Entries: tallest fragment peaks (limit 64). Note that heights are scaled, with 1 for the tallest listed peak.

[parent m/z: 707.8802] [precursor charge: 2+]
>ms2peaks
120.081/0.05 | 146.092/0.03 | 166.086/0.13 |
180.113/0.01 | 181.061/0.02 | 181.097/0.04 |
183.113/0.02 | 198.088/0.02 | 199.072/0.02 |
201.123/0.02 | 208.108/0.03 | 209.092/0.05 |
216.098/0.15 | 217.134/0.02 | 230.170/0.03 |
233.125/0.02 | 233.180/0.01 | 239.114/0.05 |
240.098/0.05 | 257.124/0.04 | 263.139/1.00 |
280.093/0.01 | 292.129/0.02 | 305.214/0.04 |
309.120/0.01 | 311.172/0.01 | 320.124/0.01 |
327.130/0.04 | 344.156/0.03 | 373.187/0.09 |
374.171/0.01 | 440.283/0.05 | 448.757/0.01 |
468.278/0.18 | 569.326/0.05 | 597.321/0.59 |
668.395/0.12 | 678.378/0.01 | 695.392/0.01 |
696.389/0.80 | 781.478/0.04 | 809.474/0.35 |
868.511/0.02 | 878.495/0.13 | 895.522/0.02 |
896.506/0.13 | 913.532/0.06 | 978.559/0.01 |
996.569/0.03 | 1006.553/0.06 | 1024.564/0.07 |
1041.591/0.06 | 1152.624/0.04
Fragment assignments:
m/z 120.08: imm(F)
m/z 166.09: y1
m/z 183.11: internal LS-H2O
m/z 198.09: internal SQ-H2O
m/z 201.12: internal LS
m/z 216.10: internal SQ
m/z 257.12: internal QQ
m/z 263.14: y2
m/z 305.21: cleaved tag
m/z 344.16: internal SQQ
m/z 373.19: y3-H2O
m/z 374.17: y3-NH3
m/z 440.28: a1
m/z 468.28: b1
m/z 569.33: a2
m/z 597.32: b2
m/z 668.40: a3
m/z 678.38: b3-H2O
m/z 696.39: b3
m/z 781.48: a4
m/z 809.47: b4
m/z 868.51: a5
m/z 878.50: b5-H2O
m/z 896.51: b5
m/z 996.57: a6
m/z 1006.55: b6-H2O
m/z 1024.56: b6
m/z 1152.62: b7
Possible peptides:
#1 [+304.2071]-YEVLSQQPF (confidence 99%)
Formula: C60[13C]7H100N12[15N]2O19
Mass error: -0.4 ppm
Matched intensity: 86%
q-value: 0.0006
Taxon: Homo sapiens
Cleavage: one end was not made by the enzyme

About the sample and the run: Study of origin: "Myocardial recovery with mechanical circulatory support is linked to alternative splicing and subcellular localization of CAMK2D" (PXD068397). The sample is from Homo sapiens. Enzyme used for proteolysis: trypsin. Instrument | Q Exactive HF-X. The software merged each recognised isotope cluster into one peak at charge 1.